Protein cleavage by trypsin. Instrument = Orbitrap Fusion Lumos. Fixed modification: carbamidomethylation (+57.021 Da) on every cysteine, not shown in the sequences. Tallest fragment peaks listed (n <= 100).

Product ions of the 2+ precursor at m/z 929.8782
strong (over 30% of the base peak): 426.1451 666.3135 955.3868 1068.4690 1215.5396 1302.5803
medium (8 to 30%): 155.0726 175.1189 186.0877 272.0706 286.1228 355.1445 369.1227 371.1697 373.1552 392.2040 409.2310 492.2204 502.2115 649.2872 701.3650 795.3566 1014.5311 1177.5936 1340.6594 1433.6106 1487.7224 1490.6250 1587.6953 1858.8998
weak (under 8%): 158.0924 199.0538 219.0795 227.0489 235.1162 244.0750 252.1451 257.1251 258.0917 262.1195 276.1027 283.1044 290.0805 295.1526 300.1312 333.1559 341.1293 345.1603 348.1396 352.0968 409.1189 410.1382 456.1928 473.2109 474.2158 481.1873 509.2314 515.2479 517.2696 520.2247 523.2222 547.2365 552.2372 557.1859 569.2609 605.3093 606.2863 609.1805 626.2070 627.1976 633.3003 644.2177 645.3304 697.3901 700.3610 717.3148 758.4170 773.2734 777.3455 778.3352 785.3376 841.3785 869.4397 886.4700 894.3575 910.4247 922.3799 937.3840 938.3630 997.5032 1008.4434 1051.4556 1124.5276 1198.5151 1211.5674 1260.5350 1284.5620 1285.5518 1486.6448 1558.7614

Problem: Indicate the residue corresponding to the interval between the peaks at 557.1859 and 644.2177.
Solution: gap=87.0318; residue=serine (S); residue mass=87.0320

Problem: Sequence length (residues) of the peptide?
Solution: The peptide has 15 residues.

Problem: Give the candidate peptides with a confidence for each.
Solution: {"CQ[Ammonia-loss]PGMSFLCEPCPHR": "90%"}

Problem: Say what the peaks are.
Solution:
* 175.1189 = y1
* 409.2310 = y3
* 569.2609 = y4
* 666.3135 = y5
* 795.3566 = y6
* 955.3868 = y7
* 1068.4690 = y8
* 1215.5396 = y9
* 1302.5803 = y10
* 1433.6106 = y11
* 717.3148 = y11++
* 1490.6250 = y12
* 1587.6953 = y13
* 272.0706 = b2
* 369.1227 = b3
* 426.1451 = b4
* 557.1859 = b5
* 644.2177 = b6
* 158.0924 = y1-NH3
* 295.1526 = y2-NH3
* 392.2040 = y3-NH3
* 552.2372 = y4-NH3
* 649.2872 = y5-NH3
* 777.3455 = y6-H2O
* 778.3352 = y6-NH3
* 937.3840 = y7-H2O
* 938.3630 = y7-NH3
* 1198.5151 = y9-NH3
* 1284.5620 = y10-H2O
* 1285.5518 = y10-NH3
* 785.3376 = y13-H2O++
* 352.0968 = b3-NH3
* 409.1189 = b4-NH3
* 626.2070 = b6-H2O
* 773.2734 = b7-H2O
* 244.0750 = a2
* 341.1293 = a3
* 219.0795 = int(MS)
* 258.0917 = int(PC)
* 276.1027 = int(GMS)
* 286.1228 = int(PGM)
* 290.0805 = int(CE)
* 355.1445 = int(PCP)
* 373.1552 = int(PGMS)
* 520.2247 = int(PGMSF)

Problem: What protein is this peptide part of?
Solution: Uncharacterized protein (g.34950, A0A1B6FGN3, Cuerna arida), residues 39 to 53 (not unique: other genes encoding it, 1).

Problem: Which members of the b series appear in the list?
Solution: b2, b3, b4, b5 and b6.